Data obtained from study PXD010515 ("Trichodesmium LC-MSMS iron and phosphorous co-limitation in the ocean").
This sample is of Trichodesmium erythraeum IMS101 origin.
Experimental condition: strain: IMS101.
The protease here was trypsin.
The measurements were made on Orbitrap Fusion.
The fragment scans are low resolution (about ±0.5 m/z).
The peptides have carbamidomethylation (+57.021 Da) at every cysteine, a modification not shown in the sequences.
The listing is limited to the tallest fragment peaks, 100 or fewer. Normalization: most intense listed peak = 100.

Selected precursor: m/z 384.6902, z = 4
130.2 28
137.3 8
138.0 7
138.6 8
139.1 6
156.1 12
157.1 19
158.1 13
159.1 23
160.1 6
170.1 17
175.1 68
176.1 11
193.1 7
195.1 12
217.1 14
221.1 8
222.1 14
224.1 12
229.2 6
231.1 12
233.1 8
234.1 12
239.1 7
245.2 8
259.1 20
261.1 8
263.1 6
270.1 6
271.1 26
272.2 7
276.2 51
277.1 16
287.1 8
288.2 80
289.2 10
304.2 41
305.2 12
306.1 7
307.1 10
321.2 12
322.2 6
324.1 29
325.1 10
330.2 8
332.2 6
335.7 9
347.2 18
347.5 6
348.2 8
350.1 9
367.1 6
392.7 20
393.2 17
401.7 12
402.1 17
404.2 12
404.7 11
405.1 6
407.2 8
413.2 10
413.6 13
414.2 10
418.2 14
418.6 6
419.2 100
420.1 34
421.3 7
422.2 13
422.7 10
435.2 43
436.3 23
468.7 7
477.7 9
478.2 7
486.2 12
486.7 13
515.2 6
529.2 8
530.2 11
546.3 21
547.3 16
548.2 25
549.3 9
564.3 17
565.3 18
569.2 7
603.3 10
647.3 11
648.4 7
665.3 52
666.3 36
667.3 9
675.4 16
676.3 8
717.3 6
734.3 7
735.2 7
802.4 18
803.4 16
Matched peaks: 175.1 = y1 +R; 288.2 = y2 +L; 435.2 = y3 +F; 564.3 = y4 +E; 665.3 = y5 +T; 802.4 = y6 +H; 401.7 = y6++; 304.2 = b2 +RF; 419.2 = b3 +D; 548.2 = b4 +E; 734.3 = b5 +W; 486.7 = b7++ +HT; 157.1 = y1-H2O; 270.1 = y2-H2O; 418.2 = y3-NH3; 546.3 = y4-H2O; 287.1 = b2-NH3; 530.2 = b4-H2O; 717.3 = b5-NH3; 276.2 = a2; 159.1 = W immonium; 420.1 = b3 isotope; 549.3 = b4 isotope
Proposed peptides:
1. RFDEWHTEFLR, confident, 99%
PTMs: none | Chemical formula: C71H98N20O19 | Explained intensity: 44% | Bond coverage: 9 of 10 | Observed mass: 1534.732 Da | Stretches of unproven order: R1-F2